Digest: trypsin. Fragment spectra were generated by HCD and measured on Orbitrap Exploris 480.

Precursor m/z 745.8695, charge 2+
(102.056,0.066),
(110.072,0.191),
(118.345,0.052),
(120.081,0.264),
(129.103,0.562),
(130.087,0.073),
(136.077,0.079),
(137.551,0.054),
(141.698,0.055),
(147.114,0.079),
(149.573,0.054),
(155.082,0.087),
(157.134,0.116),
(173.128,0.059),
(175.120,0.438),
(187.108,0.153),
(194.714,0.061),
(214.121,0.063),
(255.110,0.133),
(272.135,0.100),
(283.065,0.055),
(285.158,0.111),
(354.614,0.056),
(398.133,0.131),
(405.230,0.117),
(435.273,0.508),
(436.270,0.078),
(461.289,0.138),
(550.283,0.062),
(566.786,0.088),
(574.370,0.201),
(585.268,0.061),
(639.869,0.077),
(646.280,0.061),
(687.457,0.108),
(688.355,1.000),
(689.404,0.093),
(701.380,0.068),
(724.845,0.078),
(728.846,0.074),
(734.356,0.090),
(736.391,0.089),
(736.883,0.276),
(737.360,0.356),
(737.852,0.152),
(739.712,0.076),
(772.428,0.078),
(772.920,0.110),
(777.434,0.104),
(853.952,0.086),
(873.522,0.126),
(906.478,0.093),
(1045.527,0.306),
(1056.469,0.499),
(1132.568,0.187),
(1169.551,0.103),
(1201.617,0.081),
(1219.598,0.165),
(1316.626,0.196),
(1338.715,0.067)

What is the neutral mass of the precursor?
1489.724 Da, calculated as (m/z − 1.00728) × 2.

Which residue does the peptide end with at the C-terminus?
R, that is, arginine.

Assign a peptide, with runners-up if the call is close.
  DRSPEENLDLFR (99%)

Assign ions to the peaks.
102.056 (E immonium), 120.081 (F immonium), 175.120 (y1+), 255.110 (b2-NH3+), 272.135 (b2+), 435.273 (y3+), 566.786 (y9++), 585.268 (b5+), 688.355 (y11++), 737.360 (parent-NH3++), 777.434 (y6+), 906.478 (y7+), 1056.469 (b9+), 1132.568 (y9+), 1169.551 (b10+), 1219.598 (y10+), 1316.626 (b11+)